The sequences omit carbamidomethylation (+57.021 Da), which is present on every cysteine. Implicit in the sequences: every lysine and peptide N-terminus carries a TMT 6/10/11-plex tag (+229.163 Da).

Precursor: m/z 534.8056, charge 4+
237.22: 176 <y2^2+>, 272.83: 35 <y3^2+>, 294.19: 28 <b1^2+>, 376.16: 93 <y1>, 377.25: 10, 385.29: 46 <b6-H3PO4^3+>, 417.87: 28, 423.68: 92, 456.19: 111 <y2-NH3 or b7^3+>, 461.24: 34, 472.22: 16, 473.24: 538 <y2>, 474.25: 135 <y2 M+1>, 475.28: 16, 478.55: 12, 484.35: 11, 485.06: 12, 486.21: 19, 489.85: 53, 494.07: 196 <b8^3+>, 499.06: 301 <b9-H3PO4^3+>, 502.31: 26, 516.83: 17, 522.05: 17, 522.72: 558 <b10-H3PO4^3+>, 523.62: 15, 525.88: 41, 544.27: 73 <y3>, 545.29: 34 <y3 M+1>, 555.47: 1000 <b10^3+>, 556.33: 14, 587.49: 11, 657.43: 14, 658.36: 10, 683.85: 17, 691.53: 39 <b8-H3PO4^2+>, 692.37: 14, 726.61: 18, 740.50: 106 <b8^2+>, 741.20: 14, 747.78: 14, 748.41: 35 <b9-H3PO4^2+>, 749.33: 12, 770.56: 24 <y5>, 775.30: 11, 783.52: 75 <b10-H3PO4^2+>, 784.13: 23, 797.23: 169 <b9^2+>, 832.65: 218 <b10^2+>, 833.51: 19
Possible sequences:
  KPS(ph)REDDLLAPK 99%
PTMs: phosphorylation on S3
Elemental formula: C83[13C]12H162N20[15N]3O29P
Monoisotopic mass: 2135.1960 Da
Matched intensity: 87%
From protein: Carbohydrate-responsive element-binding protein (MLXIPL, Q9NP71)
Location: 194-205
Taxon: Homo sapiens
Order not fixed by the main ion series: P2-D7

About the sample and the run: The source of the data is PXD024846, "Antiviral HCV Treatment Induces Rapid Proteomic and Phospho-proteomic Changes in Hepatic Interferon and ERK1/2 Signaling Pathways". Sample source (organism): Homo sapiens. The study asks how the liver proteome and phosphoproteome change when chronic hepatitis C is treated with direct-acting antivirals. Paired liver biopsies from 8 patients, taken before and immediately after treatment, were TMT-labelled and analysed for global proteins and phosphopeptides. The sample: material: liver biopsy; clinical group: chronic hepatitis C virus infection; treatment: before and after direct-acting antiviral therapy mixed in TMT plex. Instrument for these spectra: Orbitrap Fusion. Low-resolution MS/MS; allow 0.5 m/z on fragment masses.